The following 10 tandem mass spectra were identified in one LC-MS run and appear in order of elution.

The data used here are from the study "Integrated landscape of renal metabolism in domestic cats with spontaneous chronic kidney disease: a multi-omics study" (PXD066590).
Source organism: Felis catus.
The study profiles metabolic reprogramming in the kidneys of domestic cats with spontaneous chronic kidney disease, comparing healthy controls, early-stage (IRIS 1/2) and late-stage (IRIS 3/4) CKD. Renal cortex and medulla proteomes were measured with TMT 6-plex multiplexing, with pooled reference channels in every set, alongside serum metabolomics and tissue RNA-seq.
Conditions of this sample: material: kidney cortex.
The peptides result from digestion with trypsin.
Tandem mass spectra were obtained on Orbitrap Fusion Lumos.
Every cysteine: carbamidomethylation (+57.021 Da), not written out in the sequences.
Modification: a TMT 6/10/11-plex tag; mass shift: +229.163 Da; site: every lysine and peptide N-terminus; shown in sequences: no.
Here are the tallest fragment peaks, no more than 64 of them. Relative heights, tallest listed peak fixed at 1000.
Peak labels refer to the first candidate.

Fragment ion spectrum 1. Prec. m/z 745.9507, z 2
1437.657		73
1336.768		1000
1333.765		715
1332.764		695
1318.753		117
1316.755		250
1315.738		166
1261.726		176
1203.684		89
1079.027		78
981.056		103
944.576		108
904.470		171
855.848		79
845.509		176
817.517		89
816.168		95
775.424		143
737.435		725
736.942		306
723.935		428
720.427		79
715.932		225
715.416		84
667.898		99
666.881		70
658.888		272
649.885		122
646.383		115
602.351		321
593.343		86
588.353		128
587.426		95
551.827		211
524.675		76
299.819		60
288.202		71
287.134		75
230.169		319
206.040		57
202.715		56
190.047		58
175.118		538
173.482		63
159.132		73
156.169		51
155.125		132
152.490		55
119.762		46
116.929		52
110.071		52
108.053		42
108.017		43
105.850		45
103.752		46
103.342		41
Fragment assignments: {"y1": 175.12, "whole tag": 230.17, "y2": 288.20, "b6^2": 551.83, "b1": 587.43, "b7-H2O^2": 593.34, "b7^2": 602.35, "y6": 646.38, "b8-H2O^2": 649.89, "b8^2": 658.89, "p-H2O^2": 736.94, "p-NH3^2": 737.44, "y7": 775.42, "a3": 817.52, "b3": 845.51, "y8": 904.47, "b4": 944.58, "b7": 1203.68}
Call: KEEVTGTLR [very high, 99%]
PTMs: only the fixed ones; Molecular formula: C59[13C]8H117N15[15N]2O20; Precursor error: -0.1 ppm; Protein match: Talin 1 (TLN1, A0ABI7X3Y4); Taxon: Felis catus

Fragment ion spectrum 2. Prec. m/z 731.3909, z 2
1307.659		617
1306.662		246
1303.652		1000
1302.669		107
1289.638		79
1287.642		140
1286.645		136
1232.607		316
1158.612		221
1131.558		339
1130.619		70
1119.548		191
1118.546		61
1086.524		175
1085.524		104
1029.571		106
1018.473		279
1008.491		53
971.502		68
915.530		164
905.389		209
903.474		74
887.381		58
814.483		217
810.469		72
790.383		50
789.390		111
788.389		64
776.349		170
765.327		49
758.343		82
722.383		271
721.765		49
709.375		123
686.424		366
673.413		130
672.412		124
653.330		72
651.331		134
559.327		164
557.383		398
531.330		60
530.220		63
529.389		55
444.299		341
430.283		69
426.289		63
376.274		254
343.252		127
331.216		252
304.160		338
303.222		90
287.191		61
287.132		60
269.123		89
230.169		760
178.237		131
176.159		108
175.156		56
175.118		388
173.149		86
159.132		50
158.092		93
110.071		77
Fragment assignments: {"y1-NH3": 158.09, "y1": 175.12, "whole tag": 230.17, "y2-NH3": 287.13, "a1": 303.22, "y2": 304.16, "b1": 331.22, "b2-H2O": 426.29, "b2": 444.30, "a3": 529.39, "y4-NH3": 530.22, "b3": 557.38, "b4": 686.42, "p-H2O^2": 722.38, "y6-H2O": 758.34, "y6": 776.35, "b5": 814.48, "y7-H2O": 887.38, "y7": 905.39, "b6": 915.53, "y8": 1018.47, "b7": 1029.57, "a8": 1130.62, "y9": 1131.56, "b8": 1158.61}
Call: TLIEQTNEER [very high, 99%]
PTMs: only the fixed ones; Molecular formula: C58[13C]4H105N16[15N]O23; Precursor error: -0.1 ppm; Protein match: Clusterin (CLU, A0ABI7ZKA1); Taxon: Felis catus

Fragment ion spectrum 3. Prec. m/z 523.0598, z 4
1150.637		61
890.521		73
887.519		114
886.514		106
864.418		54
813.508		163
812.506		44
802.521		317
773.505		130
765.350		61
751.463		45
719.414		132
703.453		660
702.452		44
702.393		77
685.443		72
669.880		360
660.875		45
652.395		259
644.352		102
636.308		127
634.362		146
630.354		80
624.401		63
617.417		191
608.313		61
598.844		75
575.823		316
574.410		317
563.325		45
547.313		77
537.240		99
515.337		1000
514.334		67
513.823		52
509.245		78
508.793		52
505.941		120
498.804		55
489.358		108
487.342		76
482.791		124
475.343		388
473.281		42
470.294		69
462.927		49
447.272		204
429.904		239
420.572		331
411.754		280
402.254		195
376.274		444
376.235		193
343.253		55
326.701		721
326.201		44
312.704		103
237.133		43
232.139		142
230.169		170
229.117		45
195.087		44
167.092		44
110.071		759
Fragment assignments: {"immonium H": 110.07, "int GH-CO": 167.09, "int GH": 195.09, "int VE": 229.12, "whole tag": 230.17, "int HV": 237.13, "b4^2": 326.70, "b5^2": 376.24, "y1": 376.27, "b2": 402.25, "b6^2": 411.75, "b11^3": 429.90, "b7^2": 447.27, "b12^3": 462.93, "y6^2": 470.29, "y2": 475.34, "b8^2": 482.79, "a3": 487.34, "y7^2": 498.80, "b13^3": 505.94, "b3": 515.34, "b9^2": 547.31, "y8^2": 563.33, "y3": 574.41, "b10^2": 575.82, "y9^2": 598.84, "a4": 624.40, "y10^2": 634.36, "b11^2": 644.35, "b4": 652.40, "y11-H2O^2": 660.88, "y11^2": 669.88, "y4-H2O": 685.44, "y4": 703.45, "y12^2": 719.41, "b5": 751.46, "y5": 802.52, "b10": 1150.64}
Call: TALHVAAAEGHVEVVK [very high, 99%]
PTMs: only the fixed ones; Molecular formula: C88[13C]8H159N23[15N]2O26; Precursor error: +0.2 ppm; Protein match: glutaminase (GLS, A0ABI7ZHV7); Taxon: Felis catus

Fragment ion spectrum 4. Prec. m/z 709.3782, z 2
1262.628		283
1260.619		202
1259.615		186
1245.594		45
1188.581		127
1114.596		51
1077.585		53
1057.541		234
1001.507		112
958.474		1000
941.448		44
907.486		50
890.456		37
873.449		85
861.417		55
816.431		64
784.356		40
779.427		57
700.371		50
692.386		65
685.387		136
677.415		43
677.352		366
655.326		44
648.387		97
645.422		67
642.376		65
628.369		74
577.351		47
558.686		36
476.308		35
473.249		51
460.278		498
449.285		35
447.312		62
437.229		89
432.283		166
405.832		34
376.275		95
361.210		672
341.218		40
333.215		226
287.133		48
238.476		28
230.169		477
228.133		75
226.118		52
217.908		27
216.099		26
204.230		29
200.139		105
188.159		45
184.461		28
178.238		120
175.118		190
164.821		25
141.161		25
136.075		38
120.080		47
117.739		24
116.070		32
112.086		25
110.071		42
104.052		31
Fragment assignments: {"immonium M": 104.05, "immonium R-NH3": 112.09, "y1": 175.12, "int PAG": 226.12, "whole tag": 230.17, "y2-NH3": 287.13, "a1": 333.22, "b1": 361.21, "a2": 432.28, "b2": 460.28, "b4": 628.37, "b5": 685.39, "p-H2O^2": 700.37, "b6": 816.43, "y9": 861.42, "b7": 873.45, "y10-NH3": 941.45, "y10": 958.47, "b9": 1001.51, "y11": 1057.54, "b10": 1114.60}
Call: MVPAGMGAGLER [very high, 99%]
PTMs: only the fixed ones; Molecular formula: C57[13C]4H105N16[15N]O17S2; Precursor error: -0.1 ppm; Protein match: RRM domain-containing protein (HNRNPM, A0ABI7ZIK1); Taxon: Felis catus

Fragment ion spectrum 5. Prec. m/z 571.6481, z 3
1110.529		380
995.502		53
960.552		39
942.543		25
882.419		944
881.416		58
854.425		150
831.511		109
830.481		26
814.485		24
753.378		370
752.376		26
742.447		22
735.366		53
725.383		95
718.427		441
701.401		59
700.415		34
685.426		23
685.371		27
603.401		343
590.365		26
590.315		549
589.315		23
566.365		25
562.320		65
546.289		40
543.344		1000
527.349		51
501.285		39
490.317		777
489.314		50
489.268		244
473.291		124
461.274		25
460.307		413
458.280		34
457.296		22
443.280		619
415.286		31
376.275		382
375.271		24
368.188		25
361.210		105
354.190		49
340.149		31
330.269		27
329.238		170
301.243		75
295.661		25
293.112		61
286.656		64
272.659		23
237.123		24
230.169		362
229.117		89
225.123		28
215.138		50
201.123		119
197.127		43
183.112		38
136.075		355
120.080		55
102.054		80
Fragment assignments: {"immonium E": 102.05, "immonium Y": 136.08, "int ID-CO": 201.12, "int ID": 229.12, "whole tag": 230.17, "int YE": 293.11, "b1": 361.21, "y1": 376.28, "a2": 461.27, "y2-NH3": 473.29, "b2": 489.27, "y2": 490.32, "b3": 590.32, "y3": 603.40, "y4-H2O": 700.42, "y4-NH3": 701.40, "y4": 718.43, "a4": 725.38, "b4-H2O": 735.37, "b4": 753.38, "y5-NH3": 814.49, "y5": 831.51, "a5": 854.43, "b5": 882.42, "y6-H2O": 942.54, "y6": 960.55, "b6": 995.50, "b7": 1110.53}
Call: MQTYEIDLNK [very high, 99%]
PTMs: only the fixed ones; Molecular formula: C70[13C]8H127N15[15N]2O23S; Precursor error: +0.2 ppm; Protein match: Succinate dehydrogenase [ubiquinone] iron-sulfur subunit, mitochondrial (SDHB, A0ABI7ZAK4); Taxon: Felis catus

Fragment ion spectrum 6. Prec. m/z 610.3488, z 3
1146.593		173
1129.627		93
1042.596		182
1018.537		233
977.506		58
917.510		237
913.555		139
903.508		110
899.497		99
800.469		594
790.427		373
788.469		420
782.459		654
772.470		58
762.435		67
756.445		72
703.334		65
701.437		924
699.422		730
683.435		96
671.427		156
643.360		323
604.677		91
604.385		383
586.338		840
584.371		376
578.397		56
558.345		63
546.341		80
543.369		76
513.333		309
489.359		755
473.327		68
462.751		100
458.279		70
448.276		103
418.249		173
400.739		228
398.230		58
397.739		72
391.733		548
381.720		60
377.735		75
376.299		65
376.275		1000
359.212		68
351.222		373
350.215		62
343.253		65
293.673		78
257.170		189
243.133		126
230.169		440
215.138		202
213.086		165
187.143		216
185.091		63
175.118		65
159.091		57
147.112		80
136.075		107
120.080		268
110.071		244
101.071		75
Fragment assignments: {"immonium Q": 101.07, "immonium H": 110.07, "immonium F": 120.08, "whole tag": 230.17, "y2^2": 257.17, "b1": 359.21, "y1": 376.28, "y5-NH3^2": 397.74, "b2": 458.28, "y2": 513.33, "a3": 558.35, "y3": 584.37, "b3": 586.34, "p-NH3^3": 604.68, "b4": 643.36, "y4": 683.44, "a5": 762.44, "b5": 790.43, "b6": 903.51, "b7": 1018.54, "b8": 1146.59}
Call: EVQGFLDQVAHK [very high, 99%]
PTMs: only the fixed ones; Molecular formula: C77[13C]8H135N19[15N]2O23; Precursor error: -0.2 ppm; Protein match: Large ribosomal subunit protein uL16m (MRPL16, A0ABI8AQ77); Taxon: Felis catus
Another precursor seems to contribute: STPAITLESPDIK, 3+, precursor 610.69. Ions: b2 418.25, y2 489.36, y3 604.39, b5 699.42, y4 701.44, y5 788.47, b6 800.47, b7 913.56, y6 917.51, b8 1042.60, b9 1129.63

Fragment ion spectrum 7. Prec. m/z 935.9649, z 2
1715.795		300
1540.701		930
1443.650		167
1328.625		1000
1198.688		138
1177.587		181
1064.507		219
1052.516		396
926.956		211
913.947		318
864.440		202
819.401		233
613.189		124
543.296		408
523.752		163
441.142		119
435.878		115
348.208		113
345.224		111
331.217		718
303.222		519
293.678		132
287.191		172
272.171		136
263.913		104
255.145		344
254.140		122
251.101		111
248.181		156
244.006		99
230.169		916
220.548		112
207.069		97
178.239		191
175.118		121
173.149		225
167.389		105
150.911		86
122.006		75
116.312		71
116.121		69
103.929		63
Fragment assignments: {"y1": 175.12, "whole tag": 230.17, "y2-NH3": 255.15, "y2": 272.17, "a1": 303.22, "b1": 331.22, "b3": 543.30, "b5": 819.40, "y8": 864.44, "p-H2O^2": 926.96, "y10": 1052.52, "b8": 1064.51, "b9": 1177.59, "y12": 1328.63, "y13": 1443.65, "y14": 1540.70}
Call: TPDFESTGLYGAMPR [very high, 99%]
PTMs: only the fixed ones; Molecular formula: C80[13C]4H128N19[15N]O26S; Precursor error: +1.0 ppm

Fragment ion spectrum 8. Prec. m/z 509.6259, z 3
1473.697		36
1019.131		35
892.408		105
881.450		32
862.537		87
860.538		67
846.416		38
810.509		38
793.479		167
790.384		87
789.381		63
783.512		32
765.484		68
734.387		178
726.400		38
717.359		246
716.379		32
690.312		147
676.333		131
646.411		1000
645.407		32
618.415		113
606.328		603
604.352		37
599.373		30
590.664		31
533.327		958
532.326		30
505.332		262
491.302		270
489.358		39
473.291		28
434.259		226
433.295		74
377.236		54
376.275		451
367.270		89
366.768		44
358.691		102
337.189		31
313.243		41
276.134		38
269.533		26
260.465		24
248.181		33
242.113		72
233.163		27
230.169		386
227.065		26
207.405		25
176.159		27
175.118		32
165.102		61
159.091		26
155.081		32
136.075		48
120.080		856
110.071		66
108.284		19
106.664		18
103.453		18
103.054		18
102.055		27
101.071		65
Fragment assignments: {"immonium Q": 101.07, "immonium F": 120.08, "whole tag": 230.17, "int FQ": 276.13, "y4-H2O^2": 358.69, "y1": 376.28, "b1": 377.24, "b2": 434.26, "y2-H2O": 473.29, "y2": 491.30, "a3": 505.33, "b3": 533.33, "y3": 606.33, "a4": 618.42, "b4": 646.41, "y4-H2O": 716.38, "y4-NH3": 717.36, "y4": 734.39, "a5": 765.48, "b5": 793.48, "y5": 881.45}
Call: FGVLFQDDK [very high, 99%]
PTMs: only the fixed ones; Molecular formula: C66[13C]8H113N13[15N]2O19; Precursor error: +0.8 ppm; Protein match: Costars family protein ABRACL (ABRACL, A0ABI7X2B7); Taxon: Felis catus

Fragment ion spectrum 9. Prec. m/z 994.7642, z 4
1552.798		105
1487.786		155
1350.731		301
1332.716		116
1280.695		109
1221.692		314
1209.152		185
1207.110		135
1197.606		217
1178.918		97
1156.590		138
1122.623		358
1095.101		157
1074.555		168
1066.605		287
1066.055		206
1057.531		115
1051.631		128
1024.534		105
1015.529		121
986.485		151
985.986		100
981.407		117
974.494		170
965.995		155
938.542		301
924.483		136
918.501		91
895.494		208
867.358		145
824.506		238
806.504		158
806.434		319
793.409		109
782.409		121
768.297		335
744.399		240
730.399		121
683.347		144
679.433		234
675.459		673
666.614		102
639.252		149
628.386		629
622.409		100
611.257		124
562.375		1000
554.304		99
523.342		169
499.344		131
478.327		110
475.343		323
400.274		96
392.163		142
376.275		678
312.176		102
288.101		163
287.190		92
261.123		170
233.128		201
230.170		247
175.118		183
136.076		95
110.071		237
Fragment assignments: {"immonium H": 110.07, "immonium Y": 136.08, "whole tag": 230.17, "int PY-CO": 233.13, "int PY": 261.12, "b1": 287.19, "y1": 376.28, "int PYM": 392.16, "b2": 400.27, "y2": 475.34, "b3": 499.34, "y3": 562.38, "b4": 628.39, "y4": 675.46, "y5": 806.50, "b6": 824.51, "b7": 938.54, "b17-NH3^2": 966.00, "b17^2": 974.49, "b18-NH3^2": 1015.53, "b8": 1051.63, "y7": 1066.61, "b19^2": 1074.56, "b21-H2O^2": 1197.61}
Call: GLVEPVNIVDNGDGTHTVTYTPSQEGPYMISVK [high, 90%]
PTMs: only the fixed ones; Molecular formula: C170[13C]8H281N41[15N]2O57S; Precursor error: -1.6 ppm; Protein match: Calponin-homology (CH) domain-containing protein (FLNB, A0ABI7YC43); Taxon: Felis catus

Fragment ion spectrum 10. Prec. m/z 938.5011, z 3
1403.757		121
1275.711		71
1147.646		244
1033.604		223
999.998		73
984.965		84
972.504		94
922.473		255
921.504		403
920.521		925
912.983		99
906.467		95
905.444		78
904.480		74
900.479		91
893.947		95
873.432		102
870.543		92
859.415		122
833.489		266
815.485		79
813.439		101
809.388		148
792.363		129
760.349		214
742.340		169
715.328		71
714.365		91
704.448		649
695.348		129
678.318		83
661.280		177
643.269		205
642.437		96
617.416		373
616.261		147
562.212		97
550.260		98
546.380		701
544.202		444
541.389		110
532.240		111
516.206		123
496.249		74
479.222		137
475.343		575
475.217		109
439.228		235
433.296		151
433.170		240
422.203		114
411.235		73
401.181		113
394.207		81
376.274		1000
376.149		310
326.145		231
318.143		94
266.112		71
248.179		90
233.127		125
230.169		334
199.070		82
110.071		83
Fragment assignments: {"immonium H": 110.07, "whole tag": 230.17, "y1": 376.27, "y2": 433.30, "b3": 541.39, "b4": 642.44, "y5": 813.44, "b6": 870.54}
Call: VLVTVEEDDTILEESVENHGK [high, 90%]
PTMs: only the fixed ones; Molecular formula: C116[13C]8H203N27[15N]2O44; Precursor error: +2.4 ppm; Protein match: AFP-like domain-containing protein (NANS, A0ABI7WSV0); Taxon: Felis catus